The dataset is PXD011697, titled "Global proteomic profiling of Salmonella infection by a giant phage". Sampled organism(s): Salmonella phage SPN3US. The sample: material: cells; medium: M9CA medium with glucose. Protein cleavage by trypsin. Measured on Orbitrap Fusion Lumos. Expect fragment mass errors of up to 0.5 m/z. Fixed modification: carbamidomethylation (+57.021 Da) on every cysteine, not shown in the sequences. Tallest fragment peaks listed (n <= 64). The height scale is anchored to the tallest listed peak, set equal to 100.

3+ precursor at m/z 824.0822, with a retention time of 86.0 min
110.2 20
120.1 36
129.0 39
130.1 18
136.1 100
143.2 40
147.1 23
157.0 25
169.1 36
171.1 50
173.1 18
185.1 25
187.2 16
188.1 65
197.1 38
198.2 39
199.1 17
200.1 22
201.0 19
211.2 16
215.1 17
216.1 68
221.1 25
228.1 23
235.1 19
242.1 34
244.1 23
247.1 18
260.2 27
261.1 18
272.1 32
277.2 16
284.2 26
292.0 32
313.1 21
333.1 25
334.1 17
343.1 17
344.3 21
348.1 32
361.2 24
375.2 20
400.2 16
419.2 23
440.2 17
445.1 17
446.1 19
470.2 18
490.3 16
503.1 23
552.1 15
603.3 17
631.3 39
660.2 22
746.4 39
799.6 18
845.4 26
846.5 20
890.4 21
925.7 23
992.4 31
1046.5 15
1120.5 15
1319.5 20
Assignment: NTYGALASMELAQQFVDKNELK 99%
Modifications: none | Mass error: +1.5 ppm | Cleavages seen: 12 of 21 | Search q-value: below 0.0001 | Precursor neutral mass: 2469.225 Da | Stretches of unproven order: N1-T2, G4-A7, S8-L11, A12-Q13, N19-E20
Peak labels:
110.2 20 unknown
120.1 36 imm F
129.0 39 y1-18
130.1 18 unknown
136.1 100 imm Y
143.2 40 unknown
147.1 23 y1
157.0 25 unknown
169.1 36 unknown
171.1 50 unknown
173.1 18 unknown
185.1 25 unknown
187.2 16 unknown
188.1 65 a2
197.1 38 unknown
198.2 39 b2-18
199.1 17 unknown
200.1 22 unknown
201.0 19 unknown
211.2 16 unknown
215.1 17 unknown
216.1 68 b2
221.1 25 unknown
228.1 23 unknown
235.1 19 unknown
242.1 34 y2-18
244.1 23 unknown
247.1 18 unknown
260.2 27 y2
261.1 18 unknown
272.1 32 unknown
277.2 16 unknown
284.2 26 unknown
292.0 32 unknown
313.1 21 unknown
333.1 25 unknown
334.1 17 unknown
343.1 17 unknown
344.3 21 unknown
348.1 32 unknown
361.2 24 unknown
375.2 20 unknown
400.2 16 unknown
419.2 23 b4-17
440.2 17 unknown
445.1 17 unknown
446.1 19 unknown
470.2 18 unknown
490.3 16 b5-17
503.1 23 y4
552.1 15 unknown
603.3 17 unknown
631.3 39 y5
660.2 22 y11^2
746.4 39 y6
799.6 18 unknown
845.4 26 y7
846.5 20 unknown
890.4 21 y15^2
925.7 23 unknown
992.4 31 y8
1046.5 15 y19^2
1120.5 15 y9
1319.5 20 unknown